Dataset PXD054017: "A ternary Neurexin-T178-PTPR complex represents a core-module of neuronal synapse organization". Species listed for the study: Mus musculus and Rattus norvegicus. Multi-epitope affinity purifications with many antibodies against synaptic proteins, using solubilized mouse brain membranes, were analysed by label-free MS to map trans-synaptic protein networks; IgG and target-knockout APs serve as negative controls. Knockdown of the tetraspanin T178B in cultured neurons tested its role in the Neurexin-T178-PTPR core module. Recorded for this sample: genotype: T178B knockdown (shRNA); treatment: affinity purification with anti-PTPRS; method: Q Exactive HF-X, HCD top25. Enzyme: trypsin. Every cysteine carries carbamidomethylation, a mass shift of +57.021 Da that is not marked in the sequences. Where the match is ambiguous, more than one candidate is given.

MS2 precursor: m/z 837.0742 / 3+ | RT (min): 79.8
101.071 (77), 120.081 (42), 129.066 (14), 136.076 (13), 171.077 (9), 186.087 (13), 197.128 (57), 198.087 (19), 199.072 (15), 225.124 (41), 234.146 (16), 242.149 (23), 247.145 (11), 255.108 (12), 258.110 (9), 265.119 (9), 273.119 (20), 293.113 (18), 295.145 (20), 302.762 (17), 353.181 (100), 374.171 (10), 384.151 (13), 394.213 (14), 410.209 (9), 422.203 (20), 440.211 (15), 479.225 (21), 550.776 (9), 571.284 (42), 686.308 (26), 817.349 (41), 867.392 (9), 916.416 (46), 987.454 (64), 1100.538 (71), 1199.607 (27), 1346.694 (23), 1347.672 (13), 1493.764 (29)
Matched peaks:
353.181  b3
101.071  Q immonium
1100.538  y10
987.454  y9
197.128  a2
916.416  y8
120.081  F immonium
571.284  y5
817.349  y7
225.124  b2
1493.764  y13
1199.607  y11
686.308  y6
1346.694  y12
242.149  int. LQ
479.225  b5-H2O
273.119  int. QSG
422.203  b4-H2O
295.145  int. FF
293.113  int. EY
234.146  y2
440.211  b4
394.213  int. VFF
186.087  int. GQ
136.076  Y immonium
255.108  int. QSG-H2O
247.145  int. VF
258.110  int. QE
265.119  int. EY-CO
550.776  y10++
410.209  int. YVF
Possible identities:
  [-17.0265]-QLQSGQEYVFFVLAVMDHAESK - 0.99
Mods: cyclisation to pyroglutamate on the N-terminus
Molecular formula: C114H169N27O35S
Precursor error: +0.5 ppm
Bonds covered: 13 of 21
Measured neutral mass: 2508.201 Da
Order not fixed by the main ion series: Q1-L2, G5-V9, H18-E20, S21-K22